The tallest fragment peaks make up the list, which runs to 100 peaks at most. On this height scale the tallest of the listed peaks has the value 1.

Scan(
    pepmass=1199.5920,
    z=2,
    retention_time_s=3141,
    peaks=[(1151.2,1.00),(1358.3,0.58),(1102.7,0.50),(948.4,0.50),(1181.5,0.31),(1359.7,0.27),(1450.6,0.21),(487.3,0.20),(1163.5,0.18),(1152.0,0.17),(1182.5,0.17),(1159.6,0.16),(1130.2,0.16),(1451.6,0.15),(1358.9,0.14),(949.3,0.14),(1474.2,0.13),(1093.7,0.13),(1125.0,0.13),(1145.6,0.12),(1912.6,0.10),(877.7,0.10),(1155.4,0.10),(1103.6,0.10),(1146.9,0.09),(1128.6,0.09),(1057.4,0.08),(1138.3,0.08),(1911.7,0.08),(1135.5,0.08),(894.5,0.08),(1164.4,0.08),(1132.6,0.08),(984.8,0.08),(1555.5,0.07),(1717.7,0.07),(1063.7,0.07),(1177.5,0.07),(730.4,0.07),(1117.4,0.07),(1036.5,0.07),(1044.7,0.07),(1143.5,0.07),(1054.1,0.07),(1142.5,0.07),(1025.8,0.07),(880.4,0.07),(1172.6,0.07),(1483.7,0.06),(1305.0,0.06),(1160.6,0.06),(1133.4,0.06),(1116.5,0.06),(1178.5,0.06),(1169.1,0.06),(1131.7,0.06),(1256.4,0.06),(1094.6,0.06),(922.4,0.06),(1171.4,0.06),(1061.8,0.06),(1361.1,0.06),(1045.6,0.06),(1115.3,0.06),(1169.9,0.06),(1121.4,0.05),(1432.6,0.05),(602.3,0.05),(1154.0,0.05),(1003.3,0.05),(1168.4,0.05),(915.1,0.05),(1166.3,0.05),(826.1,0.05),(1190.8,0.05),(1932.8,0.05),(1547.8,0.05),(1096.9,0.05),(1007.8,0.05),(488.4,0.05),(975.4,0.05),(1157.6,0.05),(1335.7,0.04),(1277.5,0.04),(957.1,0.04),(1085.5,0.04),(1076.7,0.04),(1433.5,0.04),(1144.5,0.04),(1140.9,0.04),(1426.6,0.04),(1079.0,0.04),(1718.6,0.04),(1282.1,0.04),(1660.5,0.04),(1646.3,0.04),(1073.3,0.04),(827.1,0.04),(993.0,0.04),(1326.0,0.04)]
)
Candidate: PPPSSGSAGGGGGGVVNDAFKDALQR, near certain, 99%
Share of listed intensity explained: 37%
Cleavages seen: 10 of 25
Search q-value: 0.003
Peak assignments:
* 487.3 = y4+
* 488.4 = y4+ isotope
* 602.3 = y5+
* 730.4 = y6+
* 877.7 = y7+
* 948.4 = y8+
* 949.3 = y8+ isotope
* 1063.7 = y9+
* 1093.7 = y24-H2O++
* 1102.7 = y24++
* 1151.2 = y25++
* 1159.6 = y10-H2O+
* 1177.5 = y10+
* 1178.5 = y10+ isotope
* 1335.7 = b17+
* 1450.6 = b18+
* 1451.6 = b18+ isotope
* 1911.7 = b22+
* 1912.6 = b22+ isotope
* 1932.8 = y21+

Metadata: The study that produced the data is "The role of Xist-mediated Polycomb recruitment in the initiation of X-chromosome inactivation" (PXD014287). Taxon: Mus musculus. Sample conditions: strain: male embryonic stem cells, Xist-TetOP; material: differentiating embryonic stem cells; treatment: doxycycline (Xist induction); dose: 1.5 µg/ml; time: day 3 of differentiation; medium: LIF withdrawal differentiation medium (DMEM, 10% FBS); extract: Xist ChIRP pull-down, SDS-PAGE separated. The sample was digested using trypsin. Source instrument: LTQ Orbitrap Velos. Fragments were measured at unit resolution, so match them within 0.5 m/z.